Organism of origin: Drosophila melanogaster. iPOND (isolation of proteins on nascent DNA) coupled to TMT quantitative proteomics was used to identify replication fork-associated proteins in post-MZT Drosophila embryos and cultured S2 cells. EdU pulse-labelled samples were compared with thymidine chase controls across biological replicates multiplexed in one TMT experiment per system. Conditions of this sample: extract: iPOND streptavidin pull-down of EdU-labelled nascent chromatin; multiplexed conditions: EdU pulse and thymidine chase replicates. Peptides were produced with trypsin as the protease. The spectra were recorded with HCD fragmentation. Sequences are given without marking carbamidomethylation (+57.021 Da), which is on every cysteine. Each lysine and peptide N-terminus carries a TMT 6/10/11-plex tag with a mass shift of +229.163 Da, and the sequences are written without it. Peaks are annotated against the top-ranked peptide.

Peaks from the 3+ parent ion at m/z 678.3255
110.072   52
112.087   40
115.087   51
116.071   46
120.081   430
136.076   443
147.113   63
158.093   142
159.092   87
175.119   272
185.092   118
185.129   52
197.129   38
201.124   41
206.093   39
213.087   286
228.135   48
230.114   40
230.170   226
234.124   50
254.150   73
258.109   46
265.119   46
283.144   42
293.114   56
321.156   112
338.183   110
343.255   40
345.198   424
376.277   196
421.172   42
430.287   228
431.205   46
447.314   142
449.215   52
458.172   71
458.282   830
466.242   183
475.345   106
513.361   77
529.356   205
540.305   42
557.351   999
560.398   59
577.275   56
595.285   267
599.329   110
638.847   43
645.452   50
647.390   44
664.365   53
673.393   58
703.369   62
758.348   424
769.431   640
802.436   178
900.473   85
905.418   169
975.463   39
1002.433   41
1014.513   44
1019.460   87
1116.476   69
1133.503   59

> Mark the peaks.
175.119 y1, 338.183 y2, 466.242 y3, 595.285 y4, 758.348 y5, 905.418 y6, 1019.460 y7, 1133.503 y8, 345.198 b1, 458.282 b2, 557.351 b3, 769.431 b5, 900.473 b6, 1014.513 b7, 158.093 y1-17, 321.156 y2-17, 449.215 y3-17, 577.275 y4-18, 1002.433 y7-17, 1116.476 y8-17, 430.287 a2, 529.356 a3, 185.092 internal-PD-28, 197.129 internal-VP, 213.087 internal-PD, 230.114 internal-EQ-28, 258.109 internal-EQ, 265.119 internal-YE-28, 293.114 internal-YE, 421.172 internal-YEQ, 458.172 internal-PDMN, 112.087 immonium R-17, 120.081 immonium F, 136.076 immonium Y, 230.170 tag ion

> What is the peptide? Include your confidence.
  DLVPDMNNFYEQYR - 0.99

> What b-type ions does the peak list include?
b1, b2, b3, b5, b6 and b7.

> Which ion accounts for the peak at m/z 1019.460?
The signal at m/z 1019.460 corresponds to y7, namely the last 7 residues (NFYEQYR), charge 1+.

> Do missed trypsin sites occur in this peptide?
The peptide contains none.

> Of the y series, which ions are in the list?
y1, y2, y3, y4, y5, y6, y7 and y8.